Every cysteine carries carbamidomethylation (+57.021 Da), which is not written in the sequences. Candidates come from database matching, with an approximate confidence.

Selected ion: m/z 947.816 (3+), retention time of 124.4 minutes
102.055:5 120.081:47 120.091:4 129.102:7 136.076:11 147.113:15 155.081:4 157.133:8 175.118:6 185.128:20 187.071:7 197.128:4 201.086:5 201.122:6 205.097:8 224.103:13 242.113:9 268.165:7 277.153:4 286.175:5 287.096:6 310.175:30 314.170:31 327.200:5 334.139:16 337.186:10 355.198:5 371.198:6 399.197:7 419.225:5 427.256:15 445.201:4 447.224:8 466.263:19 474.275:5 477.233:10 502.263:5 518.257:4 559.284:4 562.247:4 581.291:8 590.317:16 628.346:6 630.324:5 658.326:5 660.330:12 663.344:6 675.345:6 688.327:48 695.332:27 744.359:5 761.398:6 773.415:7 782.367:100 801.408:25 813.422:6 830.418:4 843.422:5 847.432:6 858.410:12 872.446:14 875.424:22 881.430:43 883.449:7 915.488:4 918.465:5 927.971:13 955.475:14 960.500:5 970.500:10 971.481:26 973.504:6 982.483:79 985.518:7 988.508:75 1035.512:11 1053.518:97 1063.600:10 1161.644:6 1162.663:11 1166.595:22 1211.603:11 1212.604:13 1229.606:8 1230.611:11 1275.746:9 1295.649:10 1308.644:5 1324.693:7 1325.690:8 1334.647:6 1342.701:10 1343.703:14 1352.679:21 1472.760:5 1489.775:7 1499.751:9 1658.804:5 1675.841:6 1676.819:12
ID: IAELYGNNLPGSLFGEIATVSNDGVYK
Conf.: confident
Other possibilities: -
Chemical formula: C128H197N31O42
Monoisotopic mass: 2840.4232 Da
Share of listed intensity explained: 77%
Backbone bonds with an ion: 20 of 26
Residues whose order the peaks leave open: I1-A2, G6-N8, P10-S12, G24-V25
Annotation:
| m/z | ion |
|---|---|
| 147.113 | y(1) |
| 310.175 | y(2) |
| 466.263 | y(4) |
| 581.291 | y(5) |
| 695.332 | y(6) |
| 782.367 | y(7) |
| 881.430 | y(8) |
| 982.483 | y(9) |
| 1053.518 | y(10) |
| 1166.595 | y(11) |
| 1295.649 | y(12) |
| 1352.679 | y(13) |
| 1499.751 | y(14) |
| 843.422 | y(24)+++ |
| 185.128 | b(2) |
| 314.170 | b(3) |
| 427.256 | b(4) |
| 590.317 | b(5) |
| 875.424 | b(8) |
| 988.508 | b(9) |
| 1229.606 | b(12) |
| 1342.701 | b(13) |
| 1489.775 | b(14) |
| 1675.841 | b(16) |
| 129.102 | y(1)-H2O |
| 1035.512 | y(10)-H2O |
| 518.257 | y(10)-H2O++ |
| 1334.647 | y(13)-H2O |
| 918.465 | y(18)-H2O++ |
| 744.359 | b(7)-NH3 |
| 858.410 | b(8)-NH3 |
| 970.500 | b(9)-H2O |
| 971.481 | b(9)-NH3 |
| 1211.603 | b(12)-H2O |
| 1212.604 | b(12)-NH3 |
| 1324.693 | b(13)-H2O |
| 1325.690 | b(13)-NH3 |
| 1472.760 | b(14)-NH3 |
| 1658.804 | b(16)-NH3 |
| 157.133 | a(2) |
| 286.175 | a(3) |
| 847.432 | a(8) |
| 155.081 | int(PG) |
| 187.071 | int(GE) |
| 201.086 | int(AE) |
| 201.122 | int(SL) |
| 205.097 | int(FG) |
| 224.103 | int(PGS-H2O) |
| 242.113 | int(PGS) |
| 268.165 | int(LPG) |
| 277.153 | int(LY) |
| 287.096 | int(NDG) |
| 334.139 | int(FGE) |
| 355.198 | int(LPGS) |
| 399.197 | int(GNNL) |
| 447.224 | int(LFGE) |
| 477.233 | int(AELY) |
| 502.263 | int(PGSLF) |
| 559.284 | int(PGSLFG) |
| 102.055 | imm E |
| 120.081 | imm F |
| 136.076 | imm Y |
| 1230.611 | b(12) isotope |
| 1343.703 | b(13) isotope |

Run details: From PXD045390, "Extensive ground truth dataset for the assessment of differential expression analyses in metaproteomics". Digestion was done with trypsin. Setup: Orbitrap Exploris 480, HCD.